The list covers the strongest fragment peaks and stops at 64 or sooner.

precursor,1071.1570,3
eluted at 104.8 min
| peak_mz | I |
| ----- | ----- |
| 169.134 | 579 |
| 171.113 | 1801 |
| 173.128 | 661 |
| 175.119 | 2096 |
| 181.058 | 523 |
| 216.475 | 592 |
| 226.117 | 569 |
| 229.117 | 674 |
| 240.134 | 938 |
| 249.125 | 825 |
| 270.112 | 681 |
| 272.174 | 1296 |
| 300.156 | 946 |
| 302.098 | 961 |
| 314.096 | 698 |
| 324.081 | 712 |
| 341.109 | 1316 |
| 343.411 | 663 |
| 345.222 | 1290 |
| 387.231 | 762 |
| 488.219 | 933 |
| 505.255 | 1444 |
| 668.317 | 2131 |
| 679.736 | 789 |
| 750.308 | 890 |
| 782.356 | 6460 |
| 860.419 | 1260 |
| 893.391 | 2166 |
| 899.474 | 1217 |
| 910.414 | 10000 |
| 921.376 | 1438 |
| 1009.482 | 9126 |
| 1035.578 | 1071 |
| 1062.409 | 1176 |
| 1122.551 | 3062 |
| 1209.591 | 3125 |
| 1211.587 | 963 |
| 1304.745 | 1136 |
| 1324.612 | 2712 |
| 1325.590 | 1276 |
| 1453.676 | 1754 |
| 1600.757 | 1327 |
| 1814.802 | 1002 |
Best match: GLENDAFTLYEKDDFEDSLVQNYC[Carbamidomethyl]GLR (very high)
Molecular formula: C140H207N35O50S; Monoisotopic mass: 3210.4452 Da; Explained intensity: 68%; Bond coverage: 14 of 26; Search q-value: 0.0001
Fragment ions: 175.119 = y1; 345.222 = y3; 505.255 = y4; 668.317 = y5; 782.356 = y6; 910.414 = y7; 1009.482 = y8; 1122.551 = y9; 1209.591 = y10; 1324.612 = y11; 1453.676 = y12; 1600.757 = y13; 171.113 = b2; 300.156 = b3; 488.219 = y4-NH3; 893.391 = y7-NH3; 249.125 = int. FT

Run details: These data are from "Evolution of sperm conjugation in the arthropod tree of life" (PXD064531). Sample details: organism: Cuerna striata; material: spermatostyles (pooled from several males); extract: SDS-PAGE gel slice, in-gel tryptic digest; fraction: gel slice 2. Enzyme: trypsin. Instrument for these spectra: Orbitrap Fusion Lumos.